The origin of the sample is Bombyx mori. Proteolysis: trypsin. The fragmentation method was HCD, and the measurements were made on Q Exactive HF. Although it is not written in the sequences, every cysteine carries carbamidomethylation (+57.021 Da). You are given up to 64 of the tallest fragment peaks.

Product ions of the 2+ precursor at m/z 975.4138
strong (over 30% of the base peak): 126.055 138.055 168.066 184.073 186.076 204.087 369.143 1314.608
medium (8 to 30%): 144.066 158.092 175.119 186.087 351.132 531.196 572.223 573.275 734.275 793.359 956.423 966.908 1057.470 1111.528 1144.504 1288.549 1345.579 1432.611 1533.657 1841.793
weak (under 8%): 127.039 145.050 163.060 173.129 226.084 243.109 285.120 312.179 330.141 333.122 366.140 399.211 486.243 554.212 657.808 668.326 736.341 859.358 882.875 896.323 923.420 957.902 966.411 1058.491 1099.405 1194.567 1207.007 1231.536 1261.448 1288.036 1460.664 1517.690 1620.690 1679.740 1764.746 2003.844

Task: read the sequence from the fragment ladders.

The precursor sits at m/z 975.4138 with charge 2+, so the neutral mass is 1948.813 Da.

y series, C-terminal residue first, counted from water plus a proton (19.018):
y1 175.119: +156.101 = R
y2 312.179: +137.060 = H
y3 399.211: +87.032 = S
y4 486.243: +87.032 = S
y5 573.275: +87.032 = S
y6 736.341: +163.066 = Y
y7 793.359: +57.018 = G
y8 956.423: +163.064 = Y
y9 1057.470: +101.047 = T
y10 1144.504: +87.034 = S
y11 1231.536: +87.032 = S
y12 1288.549: +57.013 = G
y13 1345.579: +57.030 = G
y14 1432.611: +87.032 = S
y15 1533.657: +101.046 = T
y16 1620.690: +87.033 = S
y18 1764.746: +144.056 = a gap (could be G + S, in either order)
Mass difference, last y ion to MH+: 185.07 = a gap (could be A + N, or G + Q, in either order)

Beginning at a proton (1.007), read the b ions from the N-terminus:
b2 186.087: +185.080 = a gap (could be A + N, or G + Q, in either order)
b3 243.109: +57.022 = G
b4 330.141: +87.032 = S

These singly charged ions give only part of the sequence: <185.080>GSSTSGGSSTYGYSSSHR.

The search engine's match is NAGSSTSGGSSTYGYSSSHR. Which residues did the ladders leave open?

185.080 = NA (calculated 185.080)
The peptide's calculated mass is 1948.815 Da.

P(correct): 0.99
Identified fragments: y13 (1345.579) | y14 (1432.611) | y7 (793.359) | y12 (1288.549) | b2 (186.087) | y8 (956.423) | y10 (1144.504) | y5 (573.275) | y15 (1533.657) | y1 (175.119) | y9 (1057.470) | precursor-NH3++ (966.908) | a2 (158.092) | y16 (1620.690) | y11 (1231.536) | b3-NH3 (226.084) | precursor-H2O++ (966.411) | b4 (330.141) | b3 (243.109) | y18++ (882.875) | y4 (486.243) | y6 (736.341) | y2 (312.179) | y3 (399.211) | y18 (1764.746)